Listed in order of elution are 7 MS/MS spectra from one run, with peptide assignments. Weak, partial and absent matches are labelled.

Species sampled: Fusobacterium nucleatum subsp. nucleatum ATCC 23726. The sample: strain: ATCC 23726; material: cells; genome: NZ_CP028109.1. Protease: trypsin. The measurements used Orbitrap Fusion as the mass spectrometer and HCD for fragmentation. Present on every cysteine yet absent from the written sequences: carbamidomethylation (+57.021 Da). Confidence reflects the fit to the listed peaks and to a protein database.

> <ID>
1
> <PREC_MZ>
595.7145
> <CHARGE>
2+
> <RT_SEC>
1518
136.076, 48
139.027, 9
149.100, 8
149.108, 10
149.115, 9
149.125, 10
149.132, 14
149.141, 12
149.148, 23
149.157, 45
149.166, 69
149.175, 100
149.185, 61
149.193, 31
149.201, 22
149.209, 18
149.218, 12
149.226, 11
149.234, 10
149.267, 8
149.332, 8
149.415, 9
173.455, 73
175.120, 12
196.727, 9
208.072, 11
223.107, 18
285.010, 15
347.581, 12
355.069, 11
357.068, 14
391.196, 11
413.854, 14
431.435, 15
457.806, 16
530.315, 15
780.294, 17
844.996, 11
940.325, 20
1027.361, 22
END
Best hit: YSCDCNSER
Probability: 90%
Fragment annotation:
136.076	imm. Y
175.120	y1
223.107	a2
391.196	y3
780.294	y6
940.325	y7
1027.361	y8

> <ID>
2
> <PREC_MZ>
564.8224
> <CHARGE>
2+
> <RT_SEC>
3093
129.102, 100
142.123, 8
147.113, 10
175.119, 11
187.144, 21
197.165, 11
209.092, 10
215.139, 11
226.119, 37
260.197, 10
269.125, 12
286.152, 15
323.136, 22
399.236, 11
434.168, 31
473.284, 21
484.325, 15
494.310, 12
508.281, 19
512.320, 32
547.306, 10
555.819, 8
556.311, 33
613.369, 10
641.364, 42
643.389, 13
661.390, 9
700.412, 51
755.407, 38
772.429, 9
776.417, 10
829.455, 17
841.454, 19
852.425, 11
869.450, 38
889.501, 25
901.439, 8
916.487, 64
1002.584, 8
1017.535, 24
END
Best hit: IVSEGGIAAGVR
Probability: 98%
Fragment annotation:
175.119	y1
473.284	y5
508.281	y11²⁺
555.819	precursor-H2O²⁺
556.311	precursor-NH3²⁺
643.389	y7
700.412	y8
829.455	y9
916.487	y10
Probable second peptide in the scan: ERLLENNKI (2+), giving y2 260.197, b2 286.152, b3 399.236, b4 512.320, b5 641.364, b6 755.407, b7 869.450

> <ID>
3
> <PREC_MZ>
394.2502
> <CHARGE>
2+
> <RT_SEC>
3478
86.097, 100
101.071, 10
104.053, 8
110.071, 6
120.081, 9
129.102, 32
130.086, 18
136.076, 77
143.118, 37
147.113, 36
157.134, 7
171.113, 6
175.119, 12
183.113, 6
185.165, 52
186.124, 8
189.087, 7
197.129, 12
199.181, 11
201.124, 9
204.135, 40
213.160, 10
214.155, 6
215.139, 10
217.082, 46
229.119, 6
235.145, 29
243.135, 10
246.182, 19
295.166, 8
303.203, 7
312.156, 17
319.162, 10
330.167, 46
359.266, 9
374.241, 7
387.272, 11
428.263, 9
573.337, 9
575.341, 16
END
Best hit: VLSELVK
Probability: 45%
Fragment annotation:
86.097	imm. L/I
129.102	y1-H2O
130.086	y1-NH3
147.113	y1
185.165	a2
213.160	b2
246.182	y2
312.156	internal LSE-H2O
330.167	internal LSE
359.266	y3
575.341	y5

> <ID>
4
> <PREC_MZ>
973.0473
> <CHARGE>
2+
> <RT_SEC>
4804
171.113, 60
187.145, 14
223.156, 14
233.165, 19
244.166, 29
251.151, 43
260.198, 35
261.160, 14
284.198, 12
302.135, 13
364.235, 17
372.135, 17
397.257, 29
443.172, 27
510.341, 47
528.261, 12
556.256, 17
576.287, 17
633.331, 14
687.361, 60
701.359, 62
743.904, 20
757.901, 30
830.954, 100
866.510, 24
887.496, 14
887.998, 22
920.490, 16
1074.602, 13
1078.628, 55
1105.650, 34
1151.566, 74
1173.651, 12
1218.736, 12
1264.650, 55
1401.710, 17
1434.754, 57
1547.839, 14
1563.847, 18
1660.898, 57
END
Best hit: no confident match
Some peaks fit a peptide that may have been co-isolated: VALPGGCAIGARPVDLHLK (2+), giving b2 171.113, y2 260.198, b3 284.198, y3 397.257, y4 510.341, y10 1105.650, y11 1218.736, b15 1434.754, b16 1547.839, y15 1563.847, y16 1660.898

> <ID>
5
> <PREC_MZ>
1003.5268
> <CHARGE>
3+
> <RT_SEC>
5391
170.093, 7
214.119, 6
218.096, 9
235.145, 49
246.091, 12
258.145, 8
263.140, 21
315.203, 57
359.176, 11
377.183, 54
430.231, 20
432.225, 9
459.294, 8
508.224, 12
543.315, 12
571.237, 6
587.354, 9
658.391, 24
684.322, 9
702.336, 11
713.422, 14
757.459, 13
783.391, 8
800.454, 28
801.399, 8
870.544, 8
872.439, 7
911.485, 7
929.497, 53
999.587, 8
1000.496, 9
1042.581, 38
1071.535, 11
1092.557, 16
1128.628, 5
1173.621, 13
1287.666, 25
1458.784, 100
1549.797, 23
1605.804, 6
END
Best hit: no peptide assigned

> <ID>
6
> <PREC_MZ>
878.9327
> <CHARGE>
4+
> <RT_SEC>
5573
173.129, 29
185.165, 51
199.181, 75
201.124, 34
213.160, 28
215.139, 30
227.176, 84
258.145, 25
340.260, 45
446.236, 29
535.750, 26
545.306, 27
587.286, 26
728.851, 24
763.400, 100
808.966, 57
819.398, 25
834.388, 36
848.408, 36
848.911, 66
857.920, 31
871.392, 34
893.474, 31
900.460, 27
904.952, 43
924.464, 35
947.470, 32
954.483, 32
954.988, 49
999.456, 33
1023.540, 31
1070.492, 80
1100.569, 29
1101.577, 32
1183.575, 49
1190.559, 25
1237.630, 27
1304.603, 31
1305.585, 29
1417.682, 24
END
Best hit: LVDISHEVIVNEEDCHTHEGIEVEALVGANGK
Probability: 60%
Fragment annotation:
185.165	a2
213.160	b2
446.236	y5
545.306	y6
893.474	b8
Probable second peptide in the scan: LSFEEHQQALANSFVISNDAAHSIHPNYLEK (4+), giving b2 201.124, y6 763.400, b7 871.392, y7 900.460, b8 999.456, b9 1070.492, y9 1100.569, b10 1183.575, y10 1237.630

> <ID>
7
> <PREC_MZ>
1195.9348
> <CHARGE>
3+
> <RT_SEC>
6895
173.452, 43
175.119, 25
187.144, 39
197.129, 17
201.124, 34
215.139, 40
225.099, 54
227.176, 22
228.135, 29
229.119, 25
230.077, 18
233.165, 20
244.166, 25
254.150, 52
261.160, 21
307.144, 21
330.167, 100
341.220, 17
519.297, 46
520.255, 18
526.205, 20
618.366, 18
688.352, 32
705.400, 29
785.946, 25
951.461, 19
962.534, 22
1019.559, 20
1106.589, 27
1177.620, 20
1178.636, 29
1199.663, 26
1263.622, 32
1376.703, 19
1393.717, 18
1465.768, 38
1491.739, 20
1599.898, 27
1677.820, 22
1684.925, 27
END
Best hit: no reliable match
Some peaks fit a peptide that may have been co-isolated: TIDIYDFENTASGGSLSVGMLAK (2+), giving b2 215.139, b3 330.167, y5 519.297, y6 618.366, y7 705.400, y10 962.534, y11 1019.559, y12 1106.589, y13 1177.620